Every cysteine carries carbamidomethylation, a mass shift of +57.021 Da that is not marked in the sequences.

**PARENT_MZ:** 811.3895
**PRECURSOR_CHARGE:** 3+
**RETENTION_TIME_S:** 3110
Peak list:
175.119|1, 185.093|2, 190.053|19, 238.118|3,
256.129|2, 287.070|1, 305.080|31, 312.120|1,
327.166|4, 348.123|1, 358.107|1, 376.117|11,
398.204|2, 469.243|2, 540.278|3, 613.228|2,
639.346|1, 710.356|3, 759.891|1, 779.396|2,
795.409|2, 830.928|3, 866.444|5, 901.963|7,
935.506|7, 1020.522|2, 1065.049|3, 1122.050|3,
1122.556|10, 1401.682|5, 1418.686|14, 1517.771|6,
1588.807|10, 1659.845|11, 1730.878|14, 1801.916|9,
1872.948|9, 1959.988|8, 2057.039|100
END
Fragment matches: 175.119 is y1; 935.506 is y8; 1517.771 is y14; 1588.807 is y15; 1659.845 is y16; 1730.878 is y17; 1801.916 is y18; 1872.948 is y19; 1959.988 is y20; 2057.039 is y21; 1122.050 is y23^2+; 190.053 is b1; 305.080 is b2; 376.117 is b3; 1401.682 is y13-NH3; 287.070 is b2-H2O; 312.120 is b3-CH4SO; 358.107 is b3-H2O; 613.228 is b6-H2O; 348.123 is a3; 185.093 is internal PS; 238.118 is internal APS-H2O; 256.129 is internal APS; 327.166 is internal APSA; 398.204 is internal PSAAA; 469.243 is internal PSAAAA
Best candidate: [Acetyl]-M[Oxidation]DAPSAAAAAVPSSPDRPSATFTR
Confidence in the match: 99%
Alternative assignments: nothing close
Calculated mass: 2431.1438 Da; Precursor error: +1.2 ppm; Share of listed intensity explained: 82%; Bonds covered: 12 of 23; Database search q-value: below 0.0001; From protein: Acyl-coenzyme A diphosphatase SCS3 (SCS3, A0A8S8ZGJ8); Location: 1-24; Organism: Sordaria macrospora; Order not fixed by the main ion series: V11-D16, R17-T23

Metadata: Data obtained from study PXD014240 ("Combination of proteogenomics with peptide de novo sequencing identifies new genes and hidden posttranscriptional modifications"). The sample analysed here came from Sordaria macrospora. Sample details: strain: R19027 (wild type); genotype: wild type; genome: PRJNA391581; material: mycelium; time: 7 days; medium: BMM liquid medium; method: trypsin digestion, pH 8. Proteolysis: trypsin.